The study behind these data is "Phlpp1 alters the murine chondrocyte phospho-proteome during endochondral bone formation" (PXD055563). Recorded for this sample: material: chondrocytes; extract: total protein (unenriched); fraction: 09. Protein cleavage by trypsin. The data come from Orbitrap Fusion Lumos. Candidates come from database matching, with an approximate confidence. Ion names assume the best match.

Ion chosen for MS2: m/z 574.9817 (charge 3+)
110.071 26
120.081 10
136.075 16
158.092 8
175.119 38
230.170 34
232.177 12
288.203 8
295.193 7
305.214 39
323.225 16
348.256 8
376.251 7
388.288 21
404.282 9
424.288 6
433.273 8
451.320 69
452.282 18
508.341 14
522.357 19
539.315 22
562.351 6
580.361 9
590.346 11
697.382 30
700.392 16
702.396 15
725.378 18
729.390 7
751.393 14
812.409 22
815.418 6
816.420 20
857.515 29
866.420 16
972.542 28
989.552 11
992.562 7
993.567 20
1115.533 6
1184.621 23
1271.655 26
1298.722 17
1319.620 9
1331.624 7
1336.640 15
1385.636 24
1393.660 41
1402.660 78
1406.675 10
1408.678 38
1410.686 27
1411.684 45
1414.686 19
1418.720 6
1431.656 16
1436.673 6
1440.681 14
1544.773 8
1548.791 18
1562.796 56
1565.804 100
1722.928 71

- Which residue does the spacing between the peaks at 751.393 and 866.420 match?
  Difference 115.027, in line with aspartate (D) (residue mass 115.027).

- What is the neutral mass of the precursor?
  1721.923 Da. Working: subtract the proton mass 1.00728 from the m/z, then multiply by 3.

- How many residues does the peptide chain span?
  A total of 9 residues.

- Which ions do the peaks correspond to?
  175.119: y1; 857.515: y4; 972.542: y5; 1184.621: y7; 1271.655: y8; 452.282: b1; 539.315: b2; 751.393: b4; 866.420: b5; 1298.722: b6; 158.092: y1-NH3; 424.288: a1; 1722.928: parent; 120.081: imm(F); 136.075: imm(Y); 305.214: intact tag

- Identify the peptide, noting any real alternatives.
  {"(+304.21)-FSPDDK(+304.21)YSR": "secure"}

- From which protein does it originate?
  H/ACA ribonucleoprotein complex subunit 3 (Nop10, Q9CQS2), residues 35 to 43.

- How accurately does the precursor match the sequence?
  m/z calculated: 574.9817. Resulting error: -0.1 ppm.

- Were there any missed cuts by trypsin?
  1 in total, after K6.